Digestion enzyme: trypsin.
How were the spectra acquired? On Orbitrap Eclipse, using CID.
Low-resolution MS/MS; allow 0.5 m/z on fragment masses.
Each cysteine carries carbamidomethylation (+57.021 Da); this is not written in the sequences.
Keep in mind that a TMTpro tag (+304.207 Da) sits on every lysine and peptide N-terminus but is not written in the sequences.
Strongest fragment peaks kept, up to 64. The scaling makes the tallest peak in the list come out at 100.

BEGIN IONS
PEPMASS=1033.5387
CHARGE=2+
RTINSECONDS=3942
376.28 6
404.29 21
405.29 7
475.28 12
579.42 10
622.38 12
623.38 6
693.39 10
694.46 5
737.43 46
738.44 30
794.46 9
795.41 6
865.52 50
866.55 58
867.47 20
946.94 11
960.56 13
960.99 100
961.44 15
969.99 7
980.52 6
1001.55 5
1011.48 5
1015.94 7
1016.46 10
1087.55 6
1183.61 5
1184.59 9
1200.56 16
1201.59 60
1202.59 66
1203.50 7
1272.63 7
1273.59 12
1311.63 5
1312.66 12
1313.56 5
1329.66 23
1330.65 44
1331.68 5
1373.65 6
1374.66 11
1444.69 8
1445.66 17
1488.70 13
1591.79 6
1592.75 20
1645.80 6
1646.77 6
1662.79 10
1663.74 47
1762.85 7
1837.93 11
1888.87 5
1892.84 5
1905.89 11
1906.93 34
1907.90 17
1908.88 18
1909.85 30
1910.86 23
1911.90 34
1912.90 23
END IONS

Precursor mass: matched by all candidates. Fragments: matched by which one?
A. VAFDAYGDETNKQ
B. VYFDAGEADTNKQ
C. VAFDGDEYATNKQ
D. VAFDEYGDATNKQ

Choose D, VAFDEYGDATNKQ.

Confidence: near certain, 99%
Peak identities: y2 = 579.42, y3 = 693.39, y4 = 794.46, y5 = 865.52, y6 = 980.52, y8 = 1200.56, y9 = 1329.66, y10 = 1444.69, y11 = 1591.79, y12 = 1662.79, b1 = 404.29, b2 = 475.28, b3 = 622.38, b4 = 737.43, b5 = 866.55, b8 = 1201.59, b9 = 1272.63, b10 = 1373.65, b12^2+ = 960.99, y9-H2O = 1311.63, y9-NH3 = 1312.66, y12-NH3 = 1645.80, b6-H2O = 1011.48, b8-NH3 = 1184.59, a1 = 376.28, a6 = 1001.55, b1 isotope = 405.29, b3 isotope = 623.38, y3 isotope = 694.46, b5 isotope = 867.47, y9-NH3 isotope = 1313.56, y12-NH3 isotope = 1646.77